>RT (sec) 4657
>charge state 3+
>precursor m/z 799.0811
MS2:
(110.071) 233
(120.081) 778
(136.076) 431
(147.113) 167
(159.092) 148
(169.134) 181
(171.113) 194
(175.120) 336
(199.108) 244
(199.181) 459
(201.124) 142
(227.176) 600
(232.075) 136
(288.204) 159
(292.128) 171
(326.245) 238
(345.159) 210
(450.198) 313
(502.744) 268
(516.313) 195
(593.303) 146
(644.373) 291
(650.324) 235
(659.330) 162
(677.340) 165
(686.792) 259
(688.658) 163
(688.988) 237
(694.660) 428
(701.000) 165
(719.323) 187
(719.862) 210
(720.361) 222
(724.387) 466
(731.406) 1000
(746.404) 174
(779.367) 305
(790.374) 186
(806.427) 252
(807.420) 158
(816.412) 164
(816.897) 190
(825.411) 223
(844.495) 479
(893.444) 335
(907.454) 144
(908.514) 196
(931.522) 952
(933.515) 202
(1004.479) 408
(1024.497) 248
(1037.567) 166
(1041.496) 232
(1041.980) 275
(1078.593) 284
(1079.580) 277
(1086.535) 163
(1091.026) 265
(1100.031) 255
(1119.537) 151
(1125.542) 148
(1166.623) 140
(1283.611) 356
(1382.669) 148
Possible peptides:
- LIVYQEPTDGNSFSLSQEVLR (confidence 99%)
Mods: none
Molecular formula: C106H167N27O36
Calculated monoisotopic mass: 2394.2067 Da
Share of listed intensity explained: 40%
Source protein: Stimulator of interferon genes protein (Sting1, Q3TBT3)
Location: 310-330
Protein's organism: Mus musculus
Measured neutral mass: 2394.221 Da
Annotated peaks:
- 120.081: immonium F
- 136.076: immonium Y
- 175.120: y1
- 199.181: a2
- 227.176: b2
- 288.204: y2
- 326.245: b3
- 516.313: y4
- 644.373: y5
- 731.406: y6
- 746.404: b6
- 816.412: y15-18^2
- 816.897: y15-17^2
- 825.411: y15^2
- 844.495: y7
- 931.522: y8
- 1078.593: y9
Probably co-isolated: AC(cam)LISLGYDIGNDPQGEAEFAR, 3+, precursor 799.38. Ions: b2 232.075, b3 345.159, y5 593.303, y7 779.367, y9 1004.479

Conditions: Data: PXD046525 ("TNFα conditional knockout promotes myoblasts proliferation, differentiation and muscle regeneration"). Sampled organism(s): Mus musculus. The study asks how loss of TNFα in muscle affects myoblast differentiation and which proteins in the TNFα pathway change. Primary myoblasts from floxed control and TNFα conditional knockout mice were differentiated for 2 days, and their nuclear and cytoplasmic proteins were profiled separately. Sample details: material: primary myoblasts; genotype: floxed control (Tnf flox); time: 2 days differentiation; extract: cytoplasmic protein fraction. The sample was digested using trypsin. Instrument = Orbitrap Exploris 480; fragmentation = HCD.